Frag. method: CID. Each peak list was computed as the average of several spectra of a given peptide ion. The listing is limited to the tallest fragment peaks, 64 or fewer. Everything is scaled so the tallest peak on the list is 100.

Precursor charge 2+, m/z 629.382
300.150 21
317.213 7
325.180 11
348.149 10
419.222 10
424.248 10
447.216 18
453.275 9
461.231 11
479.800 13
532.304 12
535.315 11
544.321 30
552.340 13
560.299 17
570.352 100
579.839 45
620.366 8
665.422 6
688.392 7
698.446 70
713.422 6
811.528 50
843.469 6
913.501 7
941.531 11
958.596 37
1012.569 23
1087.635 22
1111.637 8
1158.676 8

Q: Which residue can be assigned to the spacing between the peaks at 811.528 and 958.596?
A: Spacing 147.068 -> phenylalanine (F), residue mass 147.068.

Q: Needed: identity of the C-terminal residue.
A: Lysine, written K.

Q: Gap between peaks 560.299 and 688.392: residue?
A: Here the gap is 128.093, a match for lysine (K) with its residue mass of 128.095.

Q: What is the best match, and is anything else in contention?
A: VAEFLKPGVAVK
Estimated confidence: 99%

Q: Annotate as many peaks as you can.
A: b3 300.150, y3 317.213, int PGVA 325.180, int AEF 348.149, a4 419.222, int PGVAV 424.248, b4 447.216, int AEFL 461.231, y9^2 479.800, a5 532.304, y10-18^2 535.315, y10^2 544.321, b5 560.299, y6 570.352, y11^2 579.839, prec-18^2 620.366, b6 688.392, y7 698.446, y8 811.528, b9 941.531, y9 958.596, b10 1012.569, y10 1087.635, b11 1111.637, y11 1158.676

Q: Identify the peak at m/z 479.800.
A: m/z 479.800 = y9^2; the last 9 residues (FLKPGVAVK), charge 2+.

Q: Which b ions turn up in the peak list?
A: b3, b4, b5, b6, b9, b10 and b11.